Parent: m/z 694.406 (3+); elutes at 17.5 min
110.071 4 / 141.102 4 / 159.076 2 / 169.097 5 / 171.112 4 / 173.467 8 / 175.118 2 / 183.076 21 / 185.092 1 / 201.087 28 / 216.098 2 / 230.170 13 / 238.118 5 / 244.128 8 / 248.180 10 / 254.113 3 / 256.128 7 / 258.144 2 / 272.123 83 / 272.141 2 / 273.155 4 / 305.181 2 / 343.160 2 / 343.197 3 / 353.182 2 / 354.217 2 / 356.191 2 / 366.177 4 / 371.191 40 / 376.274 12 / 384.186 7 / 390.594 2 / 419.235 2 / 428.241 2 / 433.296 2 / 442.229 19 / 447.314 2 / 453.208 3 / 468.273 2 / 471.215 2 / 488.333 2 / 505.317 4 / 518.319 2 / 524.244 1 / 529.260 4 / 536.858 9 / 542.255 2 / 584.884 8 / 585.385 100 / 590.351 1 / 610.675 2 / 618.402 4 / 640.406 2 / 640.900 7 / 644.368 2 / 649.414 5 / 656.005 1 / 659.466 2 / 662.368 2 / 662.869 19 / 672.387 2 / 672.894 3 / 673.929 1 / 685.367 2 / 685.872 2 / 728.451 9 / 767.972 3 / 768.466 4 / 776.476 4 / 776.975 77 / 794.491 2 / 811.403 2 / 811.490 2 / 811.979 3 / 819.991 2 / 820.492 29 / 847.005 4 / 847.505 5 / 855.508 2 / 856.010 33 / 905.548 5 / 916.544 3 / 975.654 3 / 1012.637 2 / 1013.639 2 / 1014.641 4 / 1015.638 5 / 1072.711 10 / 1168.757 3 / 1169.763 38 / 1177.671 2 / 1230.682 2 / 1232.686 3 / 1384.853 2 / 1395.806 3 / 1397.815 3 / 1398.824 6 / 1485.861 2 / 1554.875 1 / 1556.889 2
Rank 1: [+42.0106]-SAAVASPASQPPK[+229.1629]LEK[+229.1629], probability 0.99
Mods: acetylation on the N-terminus, a TMT 6/10/11-plex tag on K13 and a TMT 6/10/11-plex tag on K16; Formula: C87[13C]8H159N21[15N]2O28; Calculated monoisotopic mass: 2080.1934 Da; Share of listed intensity explained: 80%; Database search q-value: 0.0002; From protein: Putative mitochondrial carrier protein (CTHT_0008520, G0S028); Position in protein: 2-17; Order not fixed by the main ion series: S1-A2
Peaks accounted for: internal PA-CO = 141.102; internal AS = 159.076; internal PA = 169.097; internal AV = 171.112; b2-H2O = 183.076; internal SP = 185.092; b2 = 201.087; internal SQ = 216.098; whole tag = 230.170; internal ASP-H2O = 238.118; a3 = 244.128; b3-H2O = 254.113; internal ASP = 256.128; internal VAS = 258.144; b3 = 272.123; internal SPAS = 343.160; a4 = 343.197; b4-H2O = 353.182; b4 = 371.191; y1 = 376.274; internal PASQ = 384.186; b5 = 442.229; y4^2 = 488.333; y2 = 505.317; b6 = 529.260; y5^2 = 536.858; y6^2 = 585.385; y3 = 618.402; y7-H2O^2 = 640.406; y7-NH3^2 = 640.900; y7^2 = 649.414; y9^2 = 728.451; y10-H2O^2 = 767.972; y10-NH3^2 = 768.466; y10^2 = 776.975; internal PPK[+229.1629]LE = 794.491; y11-H2O^2 = 811.490; y11-NH3^2 = 811.979; y11^2 = 820.492; y12-H2O^2 = 847.005; y12-H2O^2 iso1 = 847.505; y12^2 = 856.010; y13^2 = 905.548; y4 = 975.654; y5 = 1072.711; y6 = 1169.763; y8 = 1384.853

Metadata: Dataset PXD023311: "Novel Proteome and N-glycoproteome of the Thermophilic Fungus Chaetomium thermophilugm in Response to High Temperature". Sample species: Thermochaetoides thermophila. The sample: strain: CGMCC 3.17990; material: mycelium; medium: CCM medium; time: 3 days growth; temperature: 30, 50 and 55 °C mixed in one TMT set; fraction: 3. The peptides result from digestion with trypsin. These are HCD spectra acquired on Q Exactive Plus.